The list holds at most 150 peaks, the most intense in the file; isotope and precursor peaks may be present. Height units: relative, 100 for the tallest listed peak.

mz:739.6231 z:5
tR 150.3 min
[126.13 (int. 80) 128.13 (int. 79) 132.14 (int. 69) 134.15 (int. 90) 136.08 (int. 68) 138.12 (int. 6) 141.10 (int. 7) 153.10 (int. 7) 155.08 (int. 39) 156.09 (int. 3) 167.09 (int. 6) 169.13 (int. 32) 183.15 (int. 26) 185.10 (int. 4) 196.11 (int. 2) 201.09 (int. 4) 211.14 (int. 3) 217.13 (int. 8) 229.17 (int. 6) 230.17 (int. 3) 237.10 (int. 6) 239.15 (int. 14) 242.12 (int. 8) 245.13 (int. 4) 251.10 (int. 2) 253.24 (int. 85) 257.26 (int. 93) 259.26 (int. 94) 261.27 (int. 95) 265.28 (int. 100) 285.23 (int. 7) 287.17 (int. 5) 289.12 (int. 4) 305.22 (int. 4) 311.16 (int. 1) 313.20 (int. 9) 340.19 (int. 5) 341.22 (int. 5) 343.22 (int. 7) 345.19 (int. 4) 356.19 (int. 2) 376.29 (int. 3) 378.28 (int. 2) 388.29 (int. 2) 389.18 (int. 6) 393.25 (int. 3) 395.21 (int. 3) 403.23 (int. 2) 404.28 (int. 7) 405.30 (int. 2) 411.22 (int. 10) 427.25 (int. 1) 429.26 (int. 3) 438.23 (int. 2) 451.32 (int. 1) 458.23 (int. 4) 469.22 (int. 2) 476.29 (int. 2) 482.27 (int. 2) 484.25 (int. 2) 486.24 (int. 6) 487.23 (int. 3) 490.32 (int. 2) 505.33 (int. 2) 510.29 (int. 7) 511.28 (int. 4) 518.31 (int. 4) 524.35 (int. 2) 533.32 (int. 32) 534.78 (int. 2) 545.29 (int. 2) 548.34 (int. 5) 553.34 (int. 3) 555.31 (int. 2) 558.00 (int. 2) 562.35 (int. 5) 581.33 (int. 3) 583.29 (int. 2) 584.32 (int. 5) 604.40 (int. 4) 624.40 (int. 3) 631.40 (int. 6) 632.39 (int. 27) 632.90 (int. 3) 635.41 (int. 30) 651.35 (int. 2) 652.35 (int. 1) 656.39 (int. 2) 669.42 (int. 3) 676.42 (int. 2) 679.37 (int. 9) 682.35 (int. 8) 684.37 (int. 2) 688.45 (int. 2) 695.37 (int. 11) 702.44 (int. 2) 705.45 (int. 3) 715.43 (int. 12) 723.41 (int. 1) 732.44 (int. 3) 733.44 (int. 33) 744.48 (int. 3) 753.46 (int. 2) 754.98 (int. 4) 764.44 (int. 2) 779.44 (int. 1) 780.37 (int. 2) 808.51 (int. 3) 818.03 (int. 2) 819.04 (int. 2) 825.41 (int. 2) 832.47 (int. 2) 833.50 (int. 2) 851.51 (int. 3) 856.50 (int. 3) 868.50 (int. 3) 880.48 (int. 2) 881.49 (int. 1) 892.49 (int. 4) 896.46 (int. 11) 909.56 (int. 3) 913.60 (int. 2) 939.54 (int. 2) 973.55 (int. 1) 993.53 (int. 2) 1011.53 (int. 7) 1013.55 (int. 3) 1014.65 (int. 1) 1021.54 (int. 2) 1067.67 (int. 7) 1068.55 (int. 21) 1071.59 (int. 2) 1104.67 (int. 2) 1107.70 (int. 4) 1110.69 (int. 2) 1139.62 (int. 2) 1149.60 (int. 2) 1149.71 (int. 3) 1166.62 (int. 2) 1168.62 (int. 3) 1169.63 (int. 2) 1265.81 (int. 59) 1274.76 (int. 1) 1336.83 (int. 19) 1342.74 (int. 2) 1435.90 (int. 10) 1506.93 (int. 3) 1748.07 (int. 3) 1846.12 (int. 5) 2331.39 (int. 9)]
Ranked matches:
- [TMTpro]-VEVTYDGVPVPGSPFPLEAVAPTK[TMTpro]PSK[TMTpro] (prob. 0.99)
Formula: C153[13C]21H276N32[15N]6O48 | Theoretical neutral mass: 3693.0851 Da | Precursor error: -1.6 ppm | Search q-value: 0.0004
Assignments:
451.32 → y1
635.41 → y3
1265.81 → y6
1336.83 → y7
1435.90 → y8
1506.93 → y9
1846.12 → y12
2331.39 → y17
404.28 → b1
533.32 → b2
632.39 → b3
733.44 → b4
1011.53 → b6
1068.55 → b7
624.40 → y6-H2O++
715.43 → b4-H2O
993.53 → b6-H2O
1149.60 → b8-H2O
376.29 → a1
505.33 → a2
604.40 → a3
705.45 → a4
242.12 → int(PGS)
340.19 → int(PLE)
389.18 → int(GSPF)
393.25 → int(VPVP)
411.22 → int(PLEA)
438.23 → int(PVPGS)
510.29 → int(PLEAV)
583.29 → int(PGSPFP)
702.44 → int(APTK[TMTpro])
136.08 → Y immonium
126.13 → tag reporter
128.13 → tag reporter
132.14 → tag reporter
134.15 → tag reporter

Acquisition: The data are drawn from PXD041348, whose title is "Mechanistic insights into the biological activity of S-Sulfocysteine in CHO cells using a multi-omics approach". The biological material was derived from Cricetulus griseus. The sample: run type: fraction series; strain: CHO-K1 GS; material: cells; extract: tryptic peptides, high pH reversed-phase fraction; fraction: fraction 4. Peptides were produced with trypsin as the protease. Analysis was carried out on timsTOF Pro.